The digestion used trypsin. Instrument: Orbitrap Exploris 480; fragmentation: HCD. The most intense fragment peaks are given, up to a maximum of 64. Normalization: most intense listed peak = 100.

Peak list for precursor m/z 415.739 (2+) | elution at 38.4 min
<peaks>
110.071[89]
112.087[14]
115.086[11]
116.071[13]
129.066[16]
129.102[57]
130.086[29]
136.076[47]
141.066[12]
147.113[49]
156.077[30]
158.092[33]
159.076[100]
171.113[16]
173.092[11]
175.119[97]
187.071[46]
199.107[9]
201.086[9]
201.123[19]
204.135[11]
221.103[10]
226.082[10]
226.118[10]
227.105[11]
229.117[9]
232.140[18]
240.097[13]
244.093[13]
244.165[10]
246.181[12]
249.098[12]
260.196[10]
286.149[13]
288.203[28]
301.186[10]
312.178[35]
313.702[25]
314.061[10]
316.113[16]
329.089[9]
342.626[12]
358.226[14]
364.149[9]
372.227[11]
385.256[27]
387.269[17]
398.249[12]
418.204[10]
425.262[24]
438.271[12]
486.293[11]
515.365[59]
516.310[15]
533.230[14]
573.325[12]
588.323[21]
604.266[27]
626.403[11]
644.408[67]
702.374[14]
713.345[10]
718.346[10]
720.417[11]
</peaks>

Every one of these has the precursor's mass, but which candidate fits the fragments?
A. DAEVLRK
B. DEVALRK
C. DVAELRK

A (DAEVLRK). Counting the matched b and y ions gives 6 for A, 2 for B and 2 for C.

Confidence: very likely, 90%
Peaks accounted for:
imm R-17	112.09
y1-18	129.10
y1-17	130.09
y1	147.11
a2	159.08
b2	187.07
y5-18(2+)	313.70
b3	316.11
y6(2+)	358.23
y4	515.37
y5-18	626.40
y5	644.41